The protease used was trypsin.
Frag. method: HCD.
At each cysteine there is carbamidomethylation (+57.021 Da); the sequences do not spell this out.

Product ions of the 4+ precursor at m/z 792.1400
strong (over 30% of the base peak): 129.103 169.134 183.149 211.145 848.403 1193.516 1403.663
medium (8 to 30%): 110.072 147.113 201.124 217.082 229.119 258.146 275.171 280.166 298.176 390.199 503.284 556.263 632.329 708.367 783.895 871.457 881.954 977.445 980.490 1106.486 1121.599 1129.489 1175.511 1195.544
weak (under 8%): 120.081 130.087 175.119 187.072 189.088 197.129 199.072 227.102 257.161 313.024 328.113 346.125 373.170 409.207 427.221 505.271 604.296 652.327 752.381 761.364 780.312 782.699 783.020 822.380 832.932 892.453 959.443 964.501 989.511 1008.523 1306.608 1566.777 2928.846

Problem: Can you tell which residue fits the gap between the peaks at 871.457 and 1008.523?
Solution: Subtraction gives 137.066, which matches the residue mass of histidine (H) (137.059).

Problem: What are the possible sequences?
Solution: {"KSSVSDAPVHITASGEPVPISEESEELDQK": 0.99}

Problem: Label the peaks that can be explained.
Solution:
147.11  y1
275.17  y2
390.20  y3
503.28  y4
632.33  y5
761.36  y6
848.40  y7
977.45  y8
1106.49  y9
1193.52  y10
1306.61  y11
1403.66  y12
604.30  b6
871.46  b9
1008.52  b10
1121.60  b11
1566.78  b16
783.90  b16^2
881.95  b18^2
129.10  y1-H2O
130.09  y1-NH3
257.16  y2-H2O
258.15  y2-NH3
373.17  y3-NH3
959.44  y8-H2O
1175.51  y10-H2O
427.22  b9-H2O^2
169.13  int PV-CO
183.15  int PI-CO
187.07  int DA
189.09  int SE-CO
197.13  int PV
199.07  int SE-H2O
201.12  int IS
211.15  int PI
217.08  int SE
227.10  int EP
229.12  int LD
280.17  int PIS-H2O
298.18  int PIS
328.11  int SEE-H2O
346.13  int SEE
556.26  int PISEE
110.07  imm(H)

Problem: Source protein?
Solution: Chromodomain-helicase-DNA-binding protein 1 (CHD1, O14646), residues 1383 to 1412.

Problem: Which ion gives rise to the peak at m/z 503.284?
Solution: m/z 503.284 represents y4, namely the last 4 residues (LDQK), charge 1+.

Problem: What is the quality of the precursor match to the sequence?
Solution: Computed m/z 792.1413, giving -1.6 ppm error.

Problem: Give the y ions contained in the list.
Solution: y1, y2, y3, y4, y5, y6, y7, y8, y9, y10, y11 and y12.